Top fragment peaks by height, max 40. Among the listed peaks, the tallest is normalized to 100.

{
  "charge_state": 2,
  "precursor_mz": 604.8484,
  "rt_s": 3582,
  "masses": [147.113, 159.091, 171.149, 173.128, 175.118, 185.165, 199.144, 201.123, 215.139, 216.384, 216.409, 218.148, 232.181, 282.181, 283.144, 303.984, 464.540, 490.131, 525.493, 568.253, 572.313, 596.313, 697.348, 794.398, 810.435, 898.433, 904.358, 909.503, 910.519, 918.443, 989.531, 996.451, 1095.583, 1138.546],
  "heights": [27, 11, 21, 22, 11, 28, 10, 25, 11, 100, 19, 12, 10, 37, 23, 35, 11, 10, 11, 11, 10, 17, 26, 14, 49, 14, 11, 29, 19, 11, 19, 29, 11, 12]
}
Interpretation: LSVVLTNTYAK
P(correct): 0.99
Mods: none
Formula: C55H93N13O17
Theoretical neutral mass: 1207.6812 Da
Precursor mass error: +0.8 ppm
Cleavages seen: 8 of 10
Precursor neutral mass: 1207.682 Da
Order taken from the database: N7-Y9
Peak identities: 810.435: y7 | 282.181: b3-H2O | 909.503: y8 | 147.113: y1 | 697.348: y6 | 201.123: b2 | 173.128: a2 | 596.313: y5 | 218.148: y2 | 1095.583: y10

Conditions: Source species: Bos taurus. Conditions of this sample: material: hypothalamic arcuate nucleus. Enzyme used for proteolysis: trypsin. Precursors were fragmented using HCD; instrument: Q Exactive HF.